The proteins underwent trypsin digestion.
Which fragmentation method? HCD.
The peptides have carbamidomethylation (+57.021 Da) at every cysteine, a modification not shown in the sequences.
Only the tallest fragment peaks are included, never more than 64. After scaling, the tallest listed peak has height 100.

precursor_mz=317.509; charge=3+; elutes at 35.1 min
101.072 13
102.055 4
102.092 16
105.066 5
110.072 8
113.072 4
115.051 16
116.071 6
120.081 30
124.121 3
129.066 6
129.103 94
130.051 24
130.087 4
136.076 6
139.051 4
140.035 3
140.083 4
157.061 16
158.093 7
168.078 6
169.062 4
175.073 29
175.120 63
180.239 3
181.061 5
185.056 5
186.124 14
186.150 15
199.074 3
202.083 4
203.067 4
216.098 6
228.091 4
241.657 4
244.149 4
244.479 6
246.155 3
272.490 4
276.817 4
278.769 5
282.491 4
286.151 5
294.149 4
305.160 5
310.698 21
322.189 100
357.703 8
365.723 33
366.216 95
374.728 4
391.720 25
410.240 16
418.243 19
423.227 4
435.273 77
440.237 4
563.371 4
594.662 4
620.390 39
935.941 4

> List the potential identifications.
DSQGKLFR (confidence 0.99)

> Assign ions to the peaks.
101.072 = imm Q, 120.081 = imm F, 158.093 = y1-NH3, 175.073 = a2, 175.120 = y1, 185.056 = b2-H2O, 186.124 = internal GK, 203.067 = b2, 216.098 = internal SQ, 305.160 = y2-NH3, 310.698 = y5++, 322.189 = y2, 366.216 = y6-NH3++, 374.728 = y6++, 418.243 = y7++, 435.273 = y3, 563.371 = y4, 620.390 = y5

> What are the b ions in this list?
b2.